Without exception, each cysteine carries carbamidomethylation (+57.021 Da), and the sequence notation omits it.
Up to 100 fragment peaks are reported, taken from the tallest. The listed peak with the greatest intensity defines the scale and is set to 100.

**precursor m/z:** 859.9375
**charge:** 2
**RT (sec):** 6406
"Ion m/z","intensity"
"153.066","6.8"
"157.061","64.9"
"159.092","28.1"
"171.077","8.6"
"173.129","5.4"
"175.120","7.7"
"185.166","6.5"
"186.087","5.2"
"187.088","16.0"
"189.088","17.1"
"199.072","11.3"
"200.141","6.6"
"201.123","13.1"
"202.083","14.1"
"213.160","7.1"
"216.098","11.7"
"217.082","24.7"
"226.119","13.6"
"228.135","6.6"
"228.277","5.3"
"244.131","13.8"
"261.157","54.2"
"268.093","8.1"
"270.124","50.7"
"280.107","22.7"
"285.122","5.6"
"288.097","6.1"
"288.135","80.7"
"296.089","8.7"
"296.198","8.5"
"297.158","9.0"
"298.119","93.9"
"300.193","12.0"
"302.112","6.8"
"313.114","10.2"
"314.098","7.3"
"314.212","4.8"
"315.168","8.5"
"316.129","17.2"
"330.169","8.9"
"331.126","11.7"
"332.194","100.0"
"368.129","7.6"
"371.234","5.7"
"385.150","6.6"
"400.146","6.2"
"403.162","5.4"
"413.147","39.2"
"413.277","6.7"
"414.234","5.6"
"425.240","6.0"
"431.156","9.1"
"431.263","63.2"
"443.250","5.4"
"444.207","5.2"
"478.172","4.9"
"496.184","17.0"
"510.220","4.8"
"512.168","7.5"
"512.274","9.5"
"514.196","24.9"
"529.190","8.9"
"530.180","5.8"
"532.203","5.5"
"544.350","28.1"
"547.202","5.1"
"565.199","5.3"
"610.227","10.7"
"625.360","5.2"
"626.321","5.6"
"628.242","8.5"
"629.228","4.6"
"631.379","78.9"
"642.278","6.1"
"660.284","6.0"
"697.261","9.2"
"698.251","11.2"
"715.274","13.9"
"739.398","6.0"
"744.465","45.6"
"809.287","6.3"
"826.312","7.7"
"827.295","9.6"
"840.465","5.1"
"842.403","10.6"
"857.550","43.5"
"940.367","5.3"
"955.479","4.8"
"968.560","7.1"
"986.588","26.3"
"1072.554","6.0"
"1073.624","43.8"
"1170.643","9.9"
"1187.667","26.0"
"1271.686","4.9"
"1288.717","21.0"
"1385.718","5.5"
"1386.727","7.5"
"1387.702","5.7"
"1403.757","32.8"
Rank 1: EWDTNSELLSLVANK
ID confidence: high
Elemental formula: C75H119N19O27
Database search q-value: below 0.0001
Ion assignments:
332.194 y(3)+
298.119 b(2)-H2O+
288.135 a(2)+
631.379 y(6)+
431.263 y(4)+
261.157 y(2)+
744.465 y(7)+
1073.624 y(10)+
857.550 y(8)+
413.147 b(3)-H2O+
544.350 y(5)+
159.092 imm W
986.588 y(9)+
1187.667 y(11)+
514.196 b(4)-H2O+
217.082 int(DT)
1288.717 y(12)+
316.129 b(2)+
189.088 int(DT-CO)
202.083 int(NS)
715.274 b(6)-H2O+
244.131 y(2)-NH3+
201.123 int(LS)
300.193 int(SLV)
216.098 int(TN)
331.126 int(DTN)
199.072 int(DT-H2O)
313.114 int(DTN-H2O)
1170.643 y(11)-NH3+
431.156 b(3)+
330.169 int(SEL)
628.242 b(5)-H2O+
315.168 y(3)-NH3+
1386.727 y(13)-NH3+
213.160 int(LV)
413.277 int(LSLV)
185.166 int(LV-CO)
414.234 y(4)-NH3+
532.203 b(4)+
173.129 int(LS-CO)
443.250 int(SELL)
403.162 a(3)+
444.207 int(NSEL)
186.087 int(AN)
1271.686 y(12)-NH3+
629.228 b(5)-NH3+

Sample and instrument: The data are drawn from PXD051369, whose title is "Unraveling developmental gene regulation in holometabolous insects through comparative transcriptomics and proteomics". Source organism: Bombyx mori. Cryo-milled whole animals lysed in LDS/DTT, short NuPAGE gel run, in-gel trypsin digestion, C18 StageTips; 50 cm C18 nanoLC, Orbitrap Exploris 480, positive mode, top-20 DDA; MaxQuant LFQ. Experimental condition: material: whole animal; time: pupa, day 3 post-pupation; stage: pupa. For digestion, trypsin was used. The peptide ions were fragmented by HCD; the mass spectrometer was Orbitrap Exploris 480.